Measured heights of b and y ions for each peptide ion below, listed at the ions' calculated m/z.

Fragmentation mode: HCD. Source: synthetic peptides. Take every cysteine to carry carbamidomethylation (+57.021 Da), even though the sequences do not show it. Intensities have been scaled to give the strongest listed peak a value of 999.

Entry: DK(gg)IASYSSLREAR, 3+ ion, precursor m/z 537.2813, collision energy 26
- (246.156,40) <y2>
- (358.172,110) <b2>
- (366.212,10) <y6^2+>
- (471.256,110) <b3>
- (491.259,50) <y8^2+>
- (534.775,160) <y9^2+>
- (542.293,20) <b4>
- (570.294,799) <y10^2+>
- (626.836,999) <y11^2+>
- (682.844,20) <b11^2+>

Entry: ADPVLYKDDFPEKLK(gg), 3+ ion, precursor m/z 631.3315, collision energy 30
- (187.071,210) <b2>
- (261.156,240) <y1>
- (284.124,90) <b3>
- (364.719,669) <y5^2+>
- (374.240,130) <y2>
- (383.193,80) <b4>
- (438.253,70) <y6^2+>
- (496.277,60) <b5>
- (502.335,170) <y3>
- (617.327,230) <y9^2+>
- (659.340,50) <b6>
- (698.859,420) <y10^2+>
- (728.430,999) <y5>
- (755.401,909) <y11^2+>
- (804.935,370) <y12^2+>
- (853.462,679) <y13^2+>
- (875.499,190) <y6>
- (990.525,70) <y7>
- (1017.489,120) <b9>
- (1105.552,140) <y8>
- (1164.557,70) <b10>
- (1233.647,80) <y9>

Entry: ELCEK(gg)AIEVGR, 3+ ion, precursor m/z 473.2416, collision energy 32
- (175.119,100) <y1>
- (232.140,180) <y2>
- (243.134,80) <b2>
- (287.171,20) <y5^2+>
- (331.209,420) <y3>
- (403.165,20) <b3>
- (423.195,50) <b6^2+>
- (443.759,30) <y7^2+>
- (460.251,999) <y4>
- (532.207,80) <b4>
- (573.336,440) <y5>
- (588.296,30) <y9^2+>
- (644.373,310) <y6>
- (845.382,40) <b6>
- (886.510,40) <y7>
- (1015.553,10) <y8>

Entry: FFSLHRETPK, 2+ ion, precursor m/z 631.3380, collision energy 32
- (147.113,180) <y1>
- (244.166,909) <y2>
- (295.144,370) <b2>
- (345.213,110) <y3>
- (382.176,260) <b3>
- (384.212,80) <y6^2+>
- (440.754,130) <y7^2+>
- (459.235,50) <b7^2+>
- (474.256,30) <y4>
- (484.270,519) <y8^2+>
- (509.759,120) <b8^2+>
- (557.804,390) <y9^2+>
- (630.357,240) <y5>
- (632.319,50) <b5>
- (767.416,519) <y6>
- (788.420,70) <b6>
- (880.500,250) <y7>
- (917.463,120) <b7>
- (967.532,999) <y8>
- (1018.510,470) <b8>
- (1114.600,100) <y9>

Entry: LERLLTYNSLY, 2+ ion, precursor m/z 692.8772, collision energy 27
- (182.081,410) <y1>
- (243.134,70) <b2>
- (295.165,260) <y2>
- (382.197,30) <y3>
- (399.235,40) <b3>
- (445.261,30) <b7^2+>
- (502.282,180) <b8^2+>
- (512.319,60) <b4>
- (545.798,460) <b9^2+>
- (602.340,30) <b10^2+>
- (625.403,340) <b5>
- (726.451,250) <b6>
- (889.514,340) <b7>
- (1003.557,360) <b8>
- (1090.589,999) <b9>
- (1203.673,370) <b10>

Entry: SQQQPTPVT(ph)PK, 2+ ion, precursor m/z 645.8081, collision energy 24
- (147.113,10) <y1>
- (216.098,270) <b2>
- (244.166,90) <y2>
- (344.156,220) <b3>
- (410.204,50) <y7^2+>
- (425.180,60) <y3>
- (472.215,290) <b4>
- (538.263,130) <y9^2+>
- (602.292,10) <y10^2+>
- (621.301,230) <y5>
- (670.315,40) <b6>
- (819.401,999) <y7>
- (866.437,30) <b8>
- (947.460,20) <y8>
- (1075.518,10) <y9>

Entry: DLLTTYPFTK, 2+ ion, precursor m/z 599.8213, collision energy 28
- (147.113,60) <y1>
- (229.118,649) <b2>
- (248.160,40) <y2>
- (342.202,130) <b3>
- (395.229,10) <y3>
- (443.250,110) <b4>
- (485.766,70) <y8^2+>
- (492.282,380) <y4>
- (655.345,210) <y5>
- (756.393,559) <y6>
- (857.440,999) <y7>
- (970.524,579) <y8>

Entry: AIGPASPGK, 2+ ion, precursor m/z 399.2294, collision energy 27
- (147.113,30) <y1>
- (185.128,230) <b2>
- (204.134,20) <y2>
- (242.150,40) <b3>
- (278.658,160) <y6^2+>
- (301.187,320) <y3>
- (307.169,140) <y7^2+>
- (363.711,20) <y8^2+>
- (388.219,100) <y4>
- (459.256,100) <y5>
- (556.309,130) <y6>
- (613.330,999) <y7>
- (726.414,10) <y8>

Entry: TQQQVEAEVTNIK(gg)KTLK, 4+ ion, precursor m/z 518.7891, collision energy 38
- (147.113,350) <y1>
- (230.114,529) <b2>
- (260.197,200) <y2>
- (358.172,509) <b3>
- (361.245,190) <y3>
- (422.784,40) <y6^2+>
- (479.806,140) <y7^2+>
- (486.231,999) <b4>
- (489.340,270) <y4>
- (530.330,539) <y8^2+>
- (579.864,460) <y9^2+>
- (644.385,260) <y10^2+>
- (679.904,470) <y11^2+>
- (714.342,60) <b6>
- (731.477,500) <y5>
- (744.425,170) <y12^2+>
- (844.561,220) <y6>
- (958.604,300) <y7>
- (1059.652,440) <y8>
- (1158.720,80) <y9>
- (1287.763,30) <y10>

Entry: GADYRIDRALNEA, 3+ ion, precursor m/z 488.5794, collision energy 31
- (129.066,200) <b2>
- (244.093,60) <b3>
- (333.140,10) <y3>
- (509.757,50) <b9^2+>
- (529.291,20) <y9^2+>
- (563.257,20) <b5>
- (566.299,350) <b10^2+>
- (610.823,320) <y10^2+>
- (623.320,999) <b11^2+>
- (668.336,699) <y11^2+>
- (673.363,20) <y6>
- (687.842,749) <b12^2+>
- (703.855,10) <y12^2+>
- (788.390,10) <y7>
- (791.368,30) <b7>